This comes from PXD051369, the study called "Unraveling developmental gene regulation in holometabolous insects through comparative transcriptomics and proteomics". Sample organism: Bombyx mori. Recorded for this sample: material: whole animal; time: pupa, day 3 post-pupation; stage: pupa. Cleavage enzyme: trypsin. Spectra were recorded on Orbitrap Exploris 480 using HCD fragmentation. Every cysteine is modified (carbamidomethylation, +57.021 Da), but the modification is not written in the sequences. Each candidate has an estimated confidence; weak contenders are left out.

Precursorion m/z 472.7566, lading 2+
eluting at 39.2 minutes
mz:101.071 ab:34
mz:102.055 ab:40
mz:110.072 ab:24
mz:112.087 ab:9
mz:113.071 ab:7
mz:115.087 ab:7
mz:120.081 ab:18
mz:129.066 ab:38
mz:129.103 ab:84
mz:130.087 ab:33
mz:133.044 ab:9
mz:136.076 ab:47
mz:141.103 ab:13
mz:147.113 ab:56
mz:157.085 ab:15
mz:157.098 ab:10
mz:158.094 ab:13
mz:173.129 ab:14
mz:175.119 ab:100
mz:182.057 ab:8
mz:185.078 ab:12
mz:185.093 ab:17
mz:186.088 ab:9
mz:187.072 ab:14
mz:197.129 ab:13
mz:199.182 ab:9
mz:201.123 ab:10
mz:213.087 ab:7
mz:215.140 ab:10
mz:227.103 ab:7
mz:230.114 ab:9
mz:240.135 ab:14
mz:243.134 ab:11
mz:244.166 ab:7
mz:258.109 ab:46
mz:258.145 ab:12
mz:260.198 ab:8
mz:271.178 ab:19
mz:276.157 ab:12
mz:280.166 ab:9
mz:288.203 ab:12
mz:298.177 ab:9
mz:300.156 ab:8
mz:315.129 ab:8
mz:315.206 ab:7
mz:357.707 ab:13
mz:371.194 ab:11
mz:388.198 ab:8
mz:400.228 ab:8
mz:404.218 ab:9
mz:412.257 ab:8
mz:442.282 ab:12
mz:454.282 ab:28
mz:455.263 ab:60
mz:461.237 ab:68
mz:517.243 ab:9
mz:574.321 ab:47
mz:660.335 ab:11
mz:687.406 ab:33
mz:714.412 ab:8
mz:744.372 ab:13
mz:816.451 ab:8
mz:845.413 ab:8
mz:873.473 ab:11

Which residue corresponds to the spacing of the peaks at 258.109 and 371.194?
Gap 113.085: leucine or isoleucine (L/I), residue mass 113.084.

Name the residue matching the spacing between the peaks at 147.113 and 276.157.
The peaks are 129.044 apart, matching glutamate (E) with residue mass 129.043.

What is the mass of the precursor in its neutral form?
That works out to 943.499 Da: (m/z − 1.00728) × 2.

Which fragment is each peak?
147.113 = y1 +K | 276.157 = y2 +E | 404.218 = y4 +GA | 461.237 = y5 +G | 574.321 = y6 +I | 687.406 = y7 +L | 816.451 = y8 +E | 873.473 = y9 +G | 129.066 = b2 +AG | 258.109 = b3 +E | 371.194 = b4 +L | 129.103 = y1-H2O | 130.087 = y1-NH3 | 258.145 = y2-H2O | 101.071 = a2 | 230.114 = a3 | 186.088 = internal-GGA | 300.156 = internal-GEL | 315.129 = internal-GGAE | 102.055 = imm. E

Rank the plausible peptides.
  AGELIGGAEK (prob. 99%)

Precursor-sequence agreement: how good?
The mass error is +1.3 ppm, as the calculated m/z is 472.7560.

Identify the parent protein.
Perilipin-4-like (A0A8R2DLM7), residues 53 to 62; it is shared, with other genes numbering 21.